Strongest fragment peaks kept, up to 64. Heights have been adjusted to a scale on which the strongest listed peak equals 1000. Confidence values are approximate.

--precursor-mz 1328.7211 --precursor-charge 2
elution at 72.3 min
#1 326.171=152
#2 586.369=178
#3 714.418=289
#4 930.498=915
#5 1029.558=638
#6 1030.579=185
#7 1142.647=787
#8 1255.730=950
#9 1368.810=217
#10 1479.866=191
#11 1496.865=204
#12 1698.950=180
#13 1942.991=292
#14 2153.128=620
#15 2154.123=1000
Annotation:
586.369 y5
930.498 y8
1029.558 y9
1142.647 y10
1255.730 y11
1368.810 y12
1496.865 y13
1698.950 y15
2153.128 y19
714.418 b7
1942.991 b18
1479.866 y13-NH3
326.171 PID internal
2154.123 y19 iso1
Sequence: LVGSFPIDESDQILLVTDQGQLIR (confidence 0.90)
Modifications: none; Calculated monoisotopic mass: 2655.4119 Da; Explained intensity: 97%; Cleavages seen: 11 of 23; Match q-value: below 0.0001; Protein: DNA gyrase subunit A (gyrA, A0A0H3C8L4); Protein positions: 844-867; Organism: Caulobacter vibrioides; Order not fixed by the main ion series: L1-F5, P6-I7, D8-E9, S10-D11, T17-D18, G20-R24

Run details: Material from Caulobacter vibrioides was analysed. Experimental condition: strain: NA1000 derivative; material: cells; extract: anti-FLAG co-immunoprecipitation after formaldehyde crosslinking. Digested with trypsin. Spectra were recorded on Q Exactive Plus using HCD fragmentation.